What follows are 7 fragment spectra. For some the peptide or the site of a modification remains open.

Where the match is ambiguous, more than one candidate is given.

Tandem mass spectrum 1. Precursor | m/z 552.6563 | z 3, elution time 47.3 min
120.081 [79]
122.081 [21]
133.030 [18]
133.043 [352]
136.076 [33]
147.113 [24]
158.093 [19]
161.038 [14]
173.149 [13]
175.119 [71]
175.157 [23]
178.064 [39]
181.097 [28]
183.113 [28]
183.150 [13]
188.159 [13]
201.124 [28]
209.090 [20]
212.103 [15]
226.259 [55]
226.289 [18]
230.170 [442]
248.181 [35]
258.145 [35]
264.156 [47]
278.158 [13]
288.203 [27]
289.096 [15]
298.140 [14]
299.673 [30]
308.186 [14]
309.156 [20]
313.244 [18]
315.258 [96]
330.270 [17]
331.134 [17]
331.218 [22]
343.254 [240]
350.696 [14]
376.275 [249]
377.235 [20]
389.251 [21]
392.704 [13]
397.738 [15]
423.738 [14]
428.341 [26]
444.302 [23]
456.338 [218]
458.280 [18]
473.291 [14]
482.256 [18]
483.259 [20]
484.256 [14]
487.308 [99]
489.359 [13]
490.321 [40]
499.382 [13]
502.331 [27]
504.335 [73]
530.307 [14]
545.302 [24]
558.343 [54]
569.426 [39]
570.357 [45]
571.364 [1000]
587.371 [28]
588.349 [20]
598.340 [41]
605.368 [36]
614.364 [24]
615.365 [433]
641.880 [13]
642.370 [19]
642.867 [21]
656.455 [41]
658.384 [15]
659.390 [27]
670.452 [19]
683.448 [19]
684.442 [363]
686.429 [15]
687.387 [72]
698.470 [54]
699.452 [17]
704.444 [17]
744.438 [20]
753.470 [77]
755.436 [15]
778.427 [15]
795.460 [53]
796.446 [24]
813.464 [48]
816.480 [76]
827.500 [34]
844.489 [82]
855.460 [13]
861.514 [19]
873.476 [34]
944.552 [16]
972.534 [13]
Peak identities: -
Call: unidentified

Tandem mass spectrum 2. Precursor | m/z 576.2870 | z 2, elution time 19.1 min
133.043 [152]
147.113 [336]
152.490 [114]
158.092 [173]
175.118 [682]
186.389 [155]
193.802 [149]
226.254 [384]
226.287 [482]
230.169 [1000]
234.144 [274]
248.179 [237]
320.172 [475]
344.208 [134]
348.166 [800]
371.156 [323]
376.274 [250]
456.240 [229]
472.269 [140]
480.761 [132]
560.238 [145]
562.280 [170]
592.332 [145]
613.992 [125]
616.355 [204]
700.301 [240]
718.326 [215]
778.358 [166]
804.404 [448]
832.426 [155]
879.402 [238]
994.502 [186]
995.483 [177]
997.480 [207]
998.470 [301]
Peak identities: -
Call: not identified

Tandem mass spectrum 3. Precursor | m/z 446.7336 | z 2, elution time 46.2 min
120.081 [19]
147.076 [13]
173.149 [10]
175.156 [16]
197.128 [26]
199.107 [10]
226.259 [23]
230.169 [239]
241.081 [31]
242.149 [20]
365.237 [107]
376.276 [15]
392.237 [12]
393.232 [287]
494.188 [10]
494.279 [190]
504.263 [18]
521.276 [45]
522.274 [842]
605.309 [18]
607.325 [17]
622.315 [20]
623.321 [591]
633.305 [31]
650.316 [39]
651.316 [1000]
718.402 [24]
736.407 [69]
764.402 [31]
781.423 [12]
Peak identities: -
Call: no reliable match

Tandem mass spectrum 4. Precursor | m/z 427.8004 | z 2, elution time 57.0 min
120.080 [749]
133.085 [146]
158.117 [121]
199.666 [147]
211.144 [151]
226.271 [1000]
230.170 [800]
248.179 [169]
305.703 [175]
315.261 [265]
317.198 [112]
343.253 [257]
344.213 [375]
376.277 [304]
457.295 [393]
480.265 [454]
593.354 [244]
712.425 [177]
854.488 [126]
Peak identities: -
Call: unassigned

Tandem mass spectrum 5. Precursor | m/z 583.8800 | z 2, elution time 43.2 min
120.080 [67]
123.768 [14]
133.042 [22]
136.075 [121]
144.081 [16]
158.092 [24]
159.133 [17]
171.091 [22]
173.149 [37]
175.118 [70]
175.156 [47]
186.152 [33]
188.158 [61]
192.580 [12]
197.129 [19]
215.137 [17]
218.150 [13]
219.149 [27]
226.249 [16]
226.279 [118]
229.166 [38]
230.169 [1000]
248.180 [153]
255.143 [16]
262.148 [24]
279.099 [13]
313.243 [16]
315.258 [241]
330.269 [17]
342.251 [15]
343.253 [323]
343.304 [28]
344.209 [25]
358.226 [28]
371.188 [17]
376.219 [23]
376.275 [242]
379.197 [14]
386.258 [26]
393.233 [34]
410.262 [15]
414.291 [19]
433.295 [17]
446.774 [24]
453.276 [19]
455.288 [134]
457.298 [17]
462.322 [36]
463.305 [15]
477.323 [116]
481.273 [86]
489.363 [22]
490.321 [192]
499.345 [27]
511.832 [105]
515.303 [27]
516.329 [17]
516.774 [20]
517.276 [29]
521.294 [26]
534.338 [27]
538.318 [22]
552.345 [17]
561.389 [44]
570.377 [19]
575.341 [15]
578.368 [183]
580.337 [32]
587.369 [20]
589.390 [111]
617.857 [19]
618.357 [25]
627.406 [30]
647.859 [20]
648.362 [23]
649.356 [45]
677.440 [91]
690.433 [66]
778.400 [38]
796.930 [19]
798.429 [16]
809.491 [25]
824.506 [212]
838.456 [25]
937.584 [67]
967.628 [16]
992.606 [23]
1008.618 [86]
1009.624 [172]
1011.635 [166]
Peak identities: -
Call: unknown

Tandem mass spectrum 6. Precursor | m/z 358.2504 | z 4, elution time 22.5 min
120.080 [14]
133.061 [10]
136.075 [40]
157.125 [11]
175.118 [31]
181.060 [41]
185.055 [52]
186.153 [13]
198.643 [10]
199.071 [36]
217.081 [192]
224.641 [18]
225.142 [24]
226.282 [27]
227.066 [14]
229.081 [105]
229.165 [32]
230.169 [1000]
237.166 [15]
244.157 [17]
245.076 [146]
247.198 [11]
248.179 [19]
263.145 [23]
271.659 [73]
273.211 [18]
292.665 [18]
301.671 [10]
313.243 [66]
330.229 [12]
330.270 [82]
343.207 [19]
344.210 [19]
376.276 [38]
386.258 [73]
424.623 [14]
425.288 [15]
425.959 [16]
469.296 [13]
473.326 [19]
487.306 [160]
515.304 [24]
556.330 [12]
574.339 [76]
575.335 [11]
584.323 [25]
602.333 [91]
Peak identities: -
Call: unassigned

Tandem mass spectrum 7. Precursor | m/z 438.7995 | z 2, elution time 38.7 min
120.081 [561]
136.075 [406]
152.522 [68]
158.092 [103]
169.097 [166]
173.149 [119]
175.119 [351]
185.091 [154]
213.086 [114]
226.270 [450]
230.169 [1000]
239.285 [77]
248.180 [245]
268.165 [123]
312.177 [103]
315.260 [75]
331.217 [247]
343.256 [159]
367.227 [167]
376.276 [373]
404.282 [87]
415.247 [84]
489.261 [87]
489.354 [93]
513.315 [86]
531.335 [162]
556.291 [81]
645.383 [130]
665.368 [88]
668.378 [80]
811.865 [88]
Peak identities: -
Call: unassigned

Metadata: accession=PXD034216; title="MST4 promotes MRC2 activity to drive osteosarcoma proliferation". Sample source (organism): Homo sapiens. Sample conditions: strain: SaOS-2; material: osteosarcoma cells; tmt mix: MST4 overexpression and empty vector control, three replicates each. Peptides were generated by digestion with trypsin. Recorded with HCD fragmentation (instrument: Orbitrap Fusion).